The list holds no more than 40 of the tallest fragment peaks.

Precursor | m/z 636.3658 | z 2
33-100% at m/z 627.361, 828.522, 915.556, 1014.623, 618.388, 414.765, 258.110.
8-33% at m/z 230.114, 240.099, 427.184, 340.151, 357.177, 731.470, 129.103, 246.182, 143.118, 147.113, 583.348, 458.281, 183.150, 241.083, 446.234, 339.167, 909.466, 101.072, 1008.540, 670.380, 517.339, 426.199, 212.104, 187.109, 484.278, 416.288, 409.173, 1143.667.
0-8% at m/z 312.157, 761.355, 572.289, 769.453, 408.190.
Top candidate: QEVSPLTTAVVK [weak, 50%] or QEVSPITTAVVK [weak, 50%]
Peak assignments (best match):
  627.361 precursor-H2O++
  828.522 y8
  915.556 y9
  1014.623 y10
  618.388 y6
  414.765 y8++
  258.110 b2
  230.114 a2
  240.099 b2-H2O
  427.184 b4-NH3
  340.151 b3-NH3
  357.177 b3
  731.470 y7
  129.103 y1-H2O
  246.182 y2
  147.113 y1
  583.348 int(PLTTAV)
  458.281 y9++
  241.083 b2-NH3
  339.167 b3-H2O
  909.466 b9-H2O
  101.072 a1
  1008.540 b10-H2O
  517.339 y5
  426.199 b4-H2O
  187.109 int(VS)
  484.278 int(PLTTA)
  416.288 y4
  1143.667 y11

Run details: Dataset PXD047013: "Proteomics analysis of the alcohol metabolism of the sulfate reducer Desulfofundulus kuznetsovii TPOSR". The sample material stems from Desulfofundulus sp. TPOSR. Recorded for this sample: strain: TPOSR (DSM 110707); genome: GCF_011393055.1; material: cells; treatment: lactate (20 mM) as electron donor; time: mid-exponential phase. Protease for the digest: trypsin. Instrument: Orbitrap Exploris 480; fragmentation: HCD.